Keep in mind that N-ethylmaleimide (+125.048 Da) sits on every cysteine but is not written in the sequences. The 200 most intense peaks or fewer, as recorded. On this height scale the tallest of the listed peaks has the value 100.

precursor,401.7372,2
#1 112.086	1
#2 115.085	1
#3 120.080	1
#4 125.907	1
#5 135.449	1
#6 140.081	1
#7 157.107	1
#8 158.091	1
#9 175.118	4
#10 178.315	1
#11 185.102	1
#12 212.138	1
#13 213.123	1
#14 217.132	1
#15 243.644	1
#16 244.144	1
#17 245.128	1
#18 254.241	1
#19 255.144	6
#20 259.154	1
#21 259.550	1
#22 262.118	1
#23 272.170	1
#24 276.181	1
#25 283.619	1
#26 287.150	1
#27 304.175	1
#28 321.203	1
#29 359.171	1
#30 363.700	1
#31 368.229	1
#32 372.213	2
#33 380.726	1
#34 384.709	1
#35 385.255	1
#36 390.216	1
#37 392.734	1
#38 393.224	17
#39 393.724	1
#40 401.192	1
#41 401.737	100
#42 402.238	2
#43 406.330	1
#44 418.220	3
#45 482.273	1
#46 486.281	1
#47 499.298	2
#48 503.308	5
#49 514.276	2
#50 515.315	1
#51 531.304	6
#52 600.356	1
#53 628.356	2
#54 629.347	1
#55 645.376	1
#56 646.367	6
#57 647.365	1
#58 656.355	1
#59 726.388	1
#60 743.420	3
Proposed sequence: RFVGAPR (strong)
Elemental formula: C36H59N13O8 | Precursor mass error: -1.4 ppm | Backbone bonds with an ion: 4 of 6 | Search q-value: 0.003 | Observed mass: 801.460 Da | Peptide ends: one end was not made by the enzyme
Fragment assignments:
y_1+	175.118
y_2+	272.170
y_5+	499.298
y_6+	646.367
b_2+	304.175
b_5+	531.304
b_6+	628.356
y_1-H2O+	157.107
y_1-NH3+	158.091
y_2-NH3+	255.144
y_5-NH3+	482.273
y_6-NH3+	629.347
b_2-NH3+	287.150
b_5-NH3+	514.276
a_2+	276.181
a_5+	503.308
precursor-H2O++	392.734
precursor-NH3++	393.224
precursor++	401.737
R-NH3 immonium	112.086
F immonium	120.080
precursor-NH3++ isotope	393.724
precursor++ isotope	402.238
y_6+ isotope	647.365

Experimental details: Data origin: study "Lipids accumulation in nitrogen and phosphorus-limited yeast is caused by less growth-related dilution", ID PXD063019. Species listed for the study: Yarrowia lipolytica and Rhodotorula toruloides. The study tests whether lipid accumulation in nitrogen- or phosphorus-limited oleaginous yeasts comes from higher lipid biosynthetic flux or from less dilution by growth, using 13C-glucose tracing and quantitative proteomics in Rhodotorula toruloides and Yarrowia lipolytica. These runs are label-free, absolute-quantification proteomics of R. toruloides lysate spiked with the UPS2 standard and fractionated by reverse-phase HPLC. Protease for the digest: trypsin. These are HCD spectra.